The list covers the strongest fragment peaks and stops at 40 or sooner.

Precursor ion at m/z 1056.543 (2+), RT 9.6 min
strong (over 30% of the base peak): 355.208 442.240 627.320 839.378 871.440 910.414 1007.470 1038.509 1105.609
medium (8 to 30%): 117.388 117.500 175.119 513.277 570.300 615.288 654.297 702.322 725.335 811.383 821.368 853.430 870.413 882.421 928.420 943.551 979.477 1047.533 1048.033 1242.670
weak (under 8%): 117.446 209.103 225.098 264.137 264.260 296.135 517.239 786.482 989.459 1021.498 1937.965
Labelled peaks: 175.119 y1; 296.135 internal GHT; 870.413 b8; 979.477 a9; 989.459 b9-H2O; 1007.470 b9; 1047.533 parent-H2O++; 1048.033 parent-NH3++; 1105.609 y10; 1242.670 y11; 1937.965 b18
Proposed peptide: GSIKEMSHHPPGHTVVKDR
Reliability: 60%

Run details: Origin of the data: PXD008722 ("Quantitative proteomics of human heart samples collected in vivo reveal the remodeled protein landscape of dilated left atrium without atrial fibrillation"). The sample is from Homo sapiens. Sample details: material: right atrium biopsy; clinical group: mitral valve regurgitation; fraction: 8. Enzymatic digestion was performed using trypsin. Acquisition: HCD on Q Exactive.